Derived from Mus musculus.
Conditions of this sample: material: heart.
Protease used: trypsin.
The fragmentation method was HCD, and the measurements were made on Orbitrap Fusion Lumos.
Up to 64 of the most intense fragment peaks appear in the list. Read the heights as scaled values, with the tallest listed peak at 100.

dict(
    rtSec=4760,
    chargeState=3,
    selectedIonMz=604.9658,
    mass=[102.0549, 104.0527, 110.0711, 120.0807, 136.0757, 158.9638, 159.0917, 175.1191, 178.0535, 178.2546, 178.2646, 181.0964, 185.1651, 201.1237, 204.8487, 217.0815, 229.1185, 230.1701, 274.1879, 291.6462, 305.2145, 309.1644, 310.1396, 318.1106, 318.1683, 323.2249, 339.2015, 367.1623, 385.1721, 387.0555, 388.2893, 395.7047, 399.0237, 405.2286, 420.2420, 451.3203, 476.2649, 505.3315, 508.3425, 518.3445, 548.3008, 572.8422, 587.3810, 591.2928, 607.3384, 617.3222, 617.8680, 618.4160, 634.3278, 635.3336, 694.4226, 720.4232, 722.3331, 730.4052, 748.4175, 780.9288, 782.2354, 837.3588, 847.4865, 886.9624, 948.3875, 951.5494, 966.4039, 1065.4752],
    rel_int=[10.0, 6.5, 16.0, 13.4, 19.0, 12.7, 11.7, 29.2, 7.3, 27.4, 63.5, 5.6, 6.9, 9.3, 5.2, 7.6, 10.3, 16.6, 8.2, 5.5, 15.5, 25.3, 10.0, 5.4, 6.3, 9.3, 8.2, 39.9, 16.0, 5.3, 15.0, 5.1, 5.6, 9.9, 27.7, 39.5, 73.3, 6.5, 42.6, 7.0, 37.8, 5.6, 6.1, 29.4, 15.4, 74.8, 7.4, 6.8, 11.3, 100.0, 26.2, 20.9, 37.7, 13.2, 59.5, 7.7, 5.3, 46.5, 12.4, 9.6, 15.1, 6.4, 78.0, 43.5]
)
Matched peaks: [(175.1191, "y1 +R"), (274.1879, "y2 +V"), (405.2286, "y3 +M"), (476.2649, "y4 +A"), (591.2928, "y5 +D"), (722.3331, "y6 +M"), (837.3588, "y7 +D"), (966.4039, "y8 +E"), (1065.4752, "y9 +V"), (420.2420, "b1 +[TMTpro]-D"), (548.3008, "b2 +Q"), (635.3336, "b3 +S"), (748.4175, "b4 +L"), (847.4865, "b5 +V"), (948.3875, "y8-H2O"), (617.3222, "b3-H2O"), (730.4052, "b4-H2O"), (607.3384, "a3"), (720.4232, "a4"), (201.1237, "internal SL"), (229.1185, "internal VE"), (318.1106, "internal MDA"), (102.0549, "imm(E)"), (104.0527, "imm(M)"), (305.2145, "tag ion")]
Best match: [TMTpro]-DQSLVEDMDAMVR (very strong)
Modified residues: a TMTpro tag on the N-terminus
Matched intensity: 59%
Bonds covered: 12 of 12
Protein: Putative phospholipase B-like 2 (Plbd2, Q3TCN2)
Residues: 470-482
Species: Mus musculus
Measured neutral mass: 1811.876 Da